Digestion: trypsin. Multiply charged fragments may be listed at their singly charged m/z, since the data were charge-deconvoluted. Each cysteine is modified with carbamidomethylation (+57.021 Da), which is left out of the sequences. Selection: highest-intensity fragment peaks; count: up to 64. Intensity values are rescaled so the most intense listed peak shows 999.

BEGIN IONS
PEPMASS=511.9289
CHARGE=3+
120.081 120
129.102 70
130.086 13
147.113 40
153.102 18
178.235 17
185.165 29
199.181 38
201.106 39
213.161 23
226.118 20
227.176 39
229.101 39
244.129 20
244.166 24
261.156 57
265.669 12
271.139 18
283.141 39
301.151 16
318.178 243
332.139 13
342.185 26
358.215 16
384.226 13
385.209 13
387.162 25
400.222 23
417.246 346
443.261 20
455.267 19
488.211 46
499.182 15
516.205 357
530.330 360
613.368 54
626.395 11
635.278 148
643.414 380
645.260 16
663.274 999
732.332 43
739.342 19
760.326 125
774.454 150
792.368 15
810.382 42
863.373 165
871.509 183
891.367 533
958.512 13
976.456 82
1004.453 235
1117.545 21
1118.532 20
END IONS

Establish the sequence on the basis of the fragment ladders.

Precursor neutral mass is 1532.765 Da (m/z 511.9289, charge state 3+).

y ladder (C-terminus first), start = water + proton (19.018):
y1 147.113: +128.095 = K
y2 261.156: +114.043 = N
y3 318.178: +57.022 = G
y4 417.246: +99.068 = V
y5 530.330: +113.084 = L/I
y6 643.414: +113.084 = L/I
y7 774.454: +131.040 = M
y8 871.509: +97.055 = P
From the last y ion up to MH+: 662.26 = an unassigned stretch

b ions in order from the N-terminus, measured from a proton (1.007):
b 387.162: +386.155 = an unassigned stretch
b 516.205: +129.043 = E
b 663.274: +147.069 = F
b 760.326: +97.052 = P
b 891.367: +131.041 = M
b 1004.453: +113.086 = L/I
b 1117.545: +113.092 = L/I

So far the sequence reads [386.155 Da]EFPMLLVGNK, with masses in place of the unread parts. L = Leu or Ile.

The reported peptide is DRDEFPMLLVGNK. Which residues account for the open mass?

DRD accounts for the 386.155 gap (calc. 386.155).
Calculated mass 1532.766 Da; observed 1532.765 Da.

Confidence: almost certain, 99%
Fragment annotation:
imm F: 120.081
y1-H2O: 129.102
y1-NH3: 130.086
y1: 147.113
internal-LV-CO: 185.165
internal-LL-CO: 199.181
internal-PM-CO: 201.106
internal-LV: 213.161
internal-LL: 227.176
internal-PM: 229.101
y2-NH3: 244.129
y2: 261.156
y5 2+: 265.669
internal-VGN: 271.139
y3-NH3: 301.151
y3: 318.178
b5 2+: 332.139
internal-PML: 342.185
internal-MLL: 358.215
internal-LVGN: 384.226
b3: 387.162
y4-NH3: 400.222
y4: 417.246
internal-PMLL: 455.267
a4: 488.211
b4-NH3: 499.182
b4: 516.205
y5: 530.330
a5: 635.278
y6: 643.414
b5-H2O: 645.260
b5: 663.274
a6: 732.332
b6: 760.326
y7: 774.454
a7: 863.373
y8: 871.509
b7: 891.367
a8: 976.456
b8: 1004.453
b9: 1117.545